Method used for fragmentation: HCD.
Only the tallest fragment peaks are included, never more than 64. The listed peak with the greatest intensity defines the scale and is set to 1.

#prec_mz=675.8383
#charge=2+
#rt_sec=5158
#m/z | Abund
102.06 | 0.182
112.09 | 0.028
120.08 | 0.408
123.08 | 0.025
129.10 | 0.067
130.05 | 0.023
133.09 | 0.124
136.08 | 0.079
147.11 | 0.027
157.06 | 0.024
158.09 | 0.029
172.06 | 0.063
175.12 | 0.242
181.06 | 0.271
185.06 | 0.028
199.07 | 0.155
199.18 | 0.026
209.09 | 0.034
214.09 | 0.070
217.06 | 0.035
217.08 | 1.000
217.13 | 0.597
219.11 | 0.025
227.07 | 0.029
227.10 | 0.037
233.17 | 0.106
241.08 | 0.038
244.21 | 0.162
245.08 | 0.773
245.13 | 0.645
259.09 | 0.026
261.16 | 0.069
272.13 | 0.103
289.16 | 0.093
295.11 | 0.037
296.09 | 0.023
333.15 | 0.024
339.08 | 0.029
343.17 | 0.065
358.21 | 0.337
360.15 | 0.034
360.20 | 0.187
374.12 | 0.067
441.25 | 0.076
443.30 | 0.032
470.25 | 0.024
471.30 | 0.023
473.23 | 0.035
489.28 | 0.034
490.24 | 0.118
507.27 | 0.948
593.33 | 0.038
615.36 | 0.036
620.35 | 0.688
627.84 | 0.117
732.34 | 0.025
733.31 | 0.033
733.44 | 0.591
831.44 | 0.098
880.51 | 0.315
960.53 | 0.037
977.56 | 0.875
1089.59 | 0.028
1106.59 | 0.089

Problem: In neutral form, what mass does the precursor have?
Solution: Computed: 1349.662 Da. Method: (m/z − 1.00728) × 2.

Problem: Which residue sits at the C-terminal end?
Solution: Arginine, symbol R.

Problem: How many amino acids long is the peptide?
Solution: The peptide is 11 residues long.

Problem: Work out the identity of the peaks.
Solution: 175.12 is y1 +R, 289.16 is y2 +N, 360.20 is y3 +A, 507.27 is y4 +F, 620.35 is y5 +I, 733.44 is y6 +L, 880.51 is y7 +F, 977.56 is y8 +P, 489.28 is y8^2, 1106.59 is y9 +E, 245.08 is b2 +DE, 374.12 is b3 +E, 158.09 is y1-17, 272.13 is y2-17, 343.17 is y3-17, 490.24 is y4-17, 960.53 is y8-17, 227.07 is b2-18, 217.08 is a2, 209.09 is int(EP-18), 217.13 is int(PF-28), 219.11 is int(FA), 227.10 is int(EP), 233.17 is int(FL-28), 241.08 is int(EE-18), 245.13 is int(PF), 259.09 is int(EE), 261.16 is int(FL), 333.15 is int(FAN), 358.21 is int(PFL), 102.06 is immonium E, 112.09 is immonium R-17, 120.08 is immonium F

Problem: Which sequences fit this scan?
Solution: DEEPFLIFANR [firm]